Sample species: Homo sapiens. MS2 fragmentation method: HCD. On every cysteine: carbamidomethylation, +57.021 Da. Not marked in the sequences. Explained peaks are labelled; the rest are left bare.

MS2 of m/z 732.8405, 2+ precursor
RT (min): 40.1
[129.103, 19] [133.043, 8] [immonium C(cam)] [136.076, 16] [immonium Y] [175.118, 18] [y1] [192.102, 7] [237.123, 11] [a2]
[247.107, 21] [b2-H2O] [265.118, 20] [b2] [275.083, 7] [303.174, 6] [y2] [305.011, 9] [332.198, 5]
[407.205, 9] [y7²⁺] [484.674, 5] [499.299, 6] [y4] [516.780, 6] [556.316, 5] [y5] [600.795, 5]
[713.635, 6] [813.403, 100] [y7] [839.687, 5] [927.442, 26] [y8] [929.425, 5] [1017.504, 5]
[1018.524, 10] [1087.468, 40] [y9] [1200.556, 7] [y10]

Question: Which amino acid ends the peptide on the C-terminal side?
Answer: R, that is, arginine.

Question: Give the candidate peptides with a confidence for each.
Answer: YTICNPCGPVQR [99%]

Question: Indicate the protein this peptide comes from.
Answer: Heterogeneous nuclear ribonucleoprotein L (HNRNPL, P14866), residues 212 to 223.

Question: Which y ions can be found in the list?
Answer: y1, y2, y4, y5, y7, y8, y9 and y10.

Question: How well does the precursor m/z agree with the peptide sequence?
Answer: Expected m/z 732.8398; deviation +1.0 ppm.

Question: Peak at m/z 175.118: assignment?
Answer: The signal at m/z 175.118 corresponds to y1, namely the last residue (R), charge 1+.